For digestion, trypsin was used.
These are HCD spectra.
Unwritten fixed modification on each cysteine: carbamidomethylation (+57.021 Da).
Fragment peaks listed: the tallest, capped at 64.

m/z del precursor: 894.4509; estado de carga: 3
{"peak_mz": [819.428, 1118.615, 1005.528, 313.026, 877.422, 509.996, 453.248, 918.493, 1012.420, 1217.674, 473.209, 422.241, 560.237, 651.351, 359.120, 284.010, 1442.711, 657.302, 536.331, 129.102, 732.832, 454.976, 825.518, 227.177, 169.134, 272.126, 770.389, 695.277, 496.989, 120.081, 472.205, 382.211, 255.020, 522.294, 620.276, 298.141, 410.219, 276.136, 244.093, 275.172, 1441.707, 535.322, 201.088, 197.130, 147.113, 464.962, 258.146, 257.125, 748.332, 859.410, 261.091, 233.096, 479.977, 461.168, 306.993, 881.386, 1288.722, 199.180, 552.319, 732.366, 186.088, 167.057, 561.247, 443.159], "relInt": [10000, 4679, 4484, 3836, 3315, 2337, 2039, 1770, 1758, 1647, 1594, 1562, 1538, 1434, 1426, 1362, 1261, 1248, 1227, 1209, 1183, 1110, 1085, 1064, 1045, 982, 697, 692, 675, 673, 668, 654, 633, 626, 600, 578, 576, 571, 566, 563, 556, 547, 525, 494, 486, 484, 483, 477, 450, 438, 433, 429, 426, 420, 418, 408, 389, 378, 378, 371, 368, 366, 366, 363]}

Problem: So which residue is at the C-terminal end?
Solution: It is lysine (K).

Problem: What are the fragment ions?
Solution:
* 819.428 = y7
* 1118.615 = y10
* 1005.528 = y9
* 453.248 = int(PVANA)
* 918.493 = y8
* 1012.420 = b9
* 1217.674 = y11
* 560.237 = int(PAEFD)
* 129.102 = y1-H2O
* 272.126 = int(AEA)
* 695.277 = b6
* 120.081 = immonium F
* 382.211 = int(PVAN)
* 522.294 = y4
* 298.141 = int(PAE)
* 410.219 = y7²⁺
* 147.113 = y1
* 257.125 = int(ANA)
* 261.091 = b2
* 233.096 = a2
* 461.168 = b4
* 1288.722 = y12
* 552.319 = int(PVANAV)
* 443.159 = b4-H2O

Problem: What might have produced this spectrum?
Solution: EMAEAYLGM[Oxidation]PVANAVISVPAEFDLK (very high, 98%)

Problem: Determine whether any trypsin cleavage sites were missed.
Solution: None were missed.